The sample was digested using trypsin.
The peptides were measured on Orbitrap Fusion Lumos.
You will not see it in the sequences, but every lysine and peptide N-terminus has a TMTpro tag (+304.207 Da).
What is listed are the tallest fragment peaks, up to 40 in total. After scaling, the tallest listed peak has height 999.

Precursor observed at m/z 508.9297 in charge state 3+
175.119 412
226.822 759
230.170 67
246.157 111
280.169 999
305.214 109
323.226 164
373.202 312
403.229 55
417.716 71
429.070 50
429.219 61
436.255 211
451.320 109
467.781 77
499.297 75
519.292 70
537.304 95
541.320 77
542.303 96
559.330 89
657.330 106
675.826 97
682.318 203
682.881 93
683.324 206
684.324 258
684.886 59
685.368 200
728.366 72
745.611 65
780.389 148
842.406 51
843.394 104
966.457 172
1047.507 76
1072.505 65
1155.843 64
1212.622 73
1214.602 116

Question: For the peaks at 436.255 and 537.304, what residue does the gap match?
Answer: The spacing of 101.049 matches threonine (T), whose residue mass is 101.048.

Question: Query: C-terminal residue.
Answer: R, arginine.

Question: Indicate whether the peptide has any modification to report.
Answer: No, there is none to report.

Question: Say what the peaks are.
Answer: 175.119 is y1, 280.169 is y4++, 305.214 is cleaved tag, 373.202 is y6++, 429.219 is y3-NH3, 436.255 is b1, 519.292 is b2-H2O, 537.304 is b2, 541.320 is y4-H2O, 542.303 is y4-NH3, 559.330 is y4, 657.330 is y5-NH3, 728.366 is y6-NH3, 780.389 is b4, 842.406 is y7-H2O, 843.394 is y7-NH3, 966.457 is b6, 1072.505 is y9-NH3

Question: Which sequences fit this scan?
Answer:
#1 MTQDADIRDR (prob. 99%)

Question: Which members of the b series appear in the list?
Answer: b1, b2, b4 and b6.

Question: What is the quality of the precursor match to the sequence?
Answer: The mass error is -0.9 ppm, as the calculated m/z is 508.9302.

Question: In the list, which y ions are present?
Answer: y1, y4 and y6.

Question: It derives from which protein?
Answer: RNA-binding protein (Bd2626, Q6MJZ0), residues 6 to 15.